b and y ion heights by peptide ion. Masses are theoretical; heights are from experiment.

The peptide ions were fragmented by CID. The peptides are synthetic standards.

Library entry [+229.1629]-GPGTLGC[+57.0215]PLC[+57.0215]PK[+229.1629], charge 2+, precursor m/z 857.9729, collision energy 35
287.192; 50 b1
376.276; 200 y1
384.244; 10 b2
441.266; 60 b3
473.328; 999 y2
542.314; 260 b4
633.359; 350 y3
637.844; 50 y9^2+
655.398; 320 b5
712.419; 220 b6
714.881; 270 y11^2+
746.443; 50 y4
843.496; 759 y5
872.450; 490 b7
969.503; 30 b8
1003.527; 160 y6
1060.548; 529 y7
1082.587; 400 b9
1173.632; 170 y8
1242.617; 759 b10
1274.680; 60 y9
1331.701; 30 y10
1428.754; 160 y11

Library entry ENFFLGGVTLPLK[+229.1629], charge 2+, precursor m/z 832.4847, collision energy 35
376.276; 100 y1
391.161; 10 b3
489.360; 20 y2
538.230; 10 b4
563.873; 20 y9^2+
586.413; 999 y3
637.408; 20 y10^2+
651.314; 60 b5
699.497; 200 y4
708.335; 30 b6
710.942; 30 y11^2+
765.357; 20 b7
767.963; 10 y12^2+
800.544; 589 y5
864.425; 110 b8
899.613; 50 y6
956.634; 80 y7
965.473; 60 b9
1013.656; 260 y8
1078.557; 200 b10
1126.740; 70 y9
1273.808; 10 y10
1288.694; 20 b12

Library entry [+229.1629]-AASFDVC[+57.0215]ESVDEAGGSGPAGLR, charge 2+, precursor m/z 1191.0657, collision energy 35
345.224; 10 y3
372.244; 70 b2
459.276; 90 b3
513.314; 40 y5
570.336; 70 y6
606.345; 80 b4
657.368; 50 y7
714.389; 80 y8
721.372; 999 b5
771.411; 170 y9
820.440; 200 b6
842.448; 320 y10
971.490; 879 y11
980.471; 110 b7
1005.447; 180 y20^2+
1086.517; 190 y12
1109.513; 260 b8
1196.546; 40 b9
1272.618; 290 y14
1295.614; 100 b10
1401.661; 110 y15
1410.641; 669 b11
1539.683; 200 b12
1561.691; 320 y16
1610.721; 110 b13
1660.760; 649 y17
1667.742; 60 b14
1724.764; 40 b15
1775.786; 130 y18
1811.796; 40 b16
1868.817; 40 b17
1922.855; 80 y19

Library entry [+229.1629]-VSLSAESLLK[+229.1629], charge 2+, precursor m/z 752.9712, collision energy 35
329.239; 410 b1
376.276; 689 y1
416.271; 440 b2
488.797; 40 y7^2+
489.360; 549 y2
529.355; 360 b3
602.444; 270 y3
616.387; 420 b4
687.424; 270 b5
689.476; 849 y4
816.466; 689 b6
818.518; 420 y5
889.556; 470 y6
903.498; 330 b7
976.588; 849 y7
1016.583; 370 b8
1089.672; 270 y8
1129.667; 440 b9
1176.704; 999 y9

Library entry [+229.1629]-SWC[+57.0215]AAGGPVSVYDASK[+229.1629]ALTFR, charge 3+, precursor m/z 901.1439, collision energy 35
317.202; 57 b1
423.235; 57 y3
503.282; 86 b2
536.319; 29 y4
561.845; 999 y8^2+
607.356; 143 y5
619.359; 143 y9^2+
663.312; 171 b3
700.890; 86 y10^2+
734.349; 228 b4
750.425; 86 y11^2+
793.941; 171 y12^2+
805.386; 285 b5
843.475; 114 y13^2+
862.408; 200 b6
919.429; 314 b7
920.512; 285 y15^2+
949.023; 342 y16^2+
964.614; 57 y6
984.541; 114 y17^2+
1016.482; 57 b8
1020.060; 143 y18^2+
1048.038; 143 b16^2+
1051.646; 114 y7
1083.556; 143 b17^2+
1100.075; 285 y19^2+
1115.551; 171 b9
1122.683; 143 y8
1140.098; 200 b18^2+
1190.622; 114 b19^2+
1193.115; 314 y20^2+
1202.583; 57 b10
1237.710; 257 y9
1264.156; 285 b20^2+
1400.774; 143 y10
1499.842; 57 y11
1579.741; 257 b13
1586.874; 57 y12

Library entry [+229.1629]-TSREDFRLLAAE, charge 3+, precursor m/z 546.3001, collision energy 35
219.098; 50 y2
287.679; 100 b3^2+
331.218; 20 b1
352.200; 60 b4^2+
403.219; 30 y4
409.714; 999 b5^2+
410.240; 490 y7^2+
418.250; 30 b2
467.753; 30 y8^2+
483.248; 50 b6^2+
516.303; 20 y5
532.275; 140 y9^2+
561.299; 50 b7^2+
574.351; 10 b3
610.325; 50 y10^2+
617.841; 20 b8^2+
653.841; 50 y11^2+
672.404; 50 y6
674.383; 30 b9^2+
703.394; 20 b4
709.901; 110 b10^2+
745.420; 90 b11^2+
818.421; 30 b5
819.472; 579 y7
934.499; 40 y8
1063.542; 20 y9

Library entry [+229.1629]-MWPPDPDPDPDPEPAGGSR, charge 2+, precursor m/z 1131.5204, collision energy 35
361.211; 40 b1
376.194; 60 y4
447.231; 20 y5
544.284; 100 y6
547.290; 190 b2
644.343; 20 b3
655.286; 20 y13^2+
770.379; 999 y8
809.853; 10 y16^2+
856.422; 689 b5
858.379; 50 y17^2+
885.406; 30 y9
951.419; 40 y18^2+
953.475; 30 b6
982.459; 709 y10
1068.502; 629 b7
1194.539; 609 y12
1280.582; 509 b9
1309.566; 10 y13
1377.635; 20 b10
1406.618; 430 y14
1492.662; 380 b11
1521.645; 10 y15
1618.698; 40 y16
1715.751; 100 y17
1718.757; 20 b13
1886.847; 10 b15
1901.830; 10 y18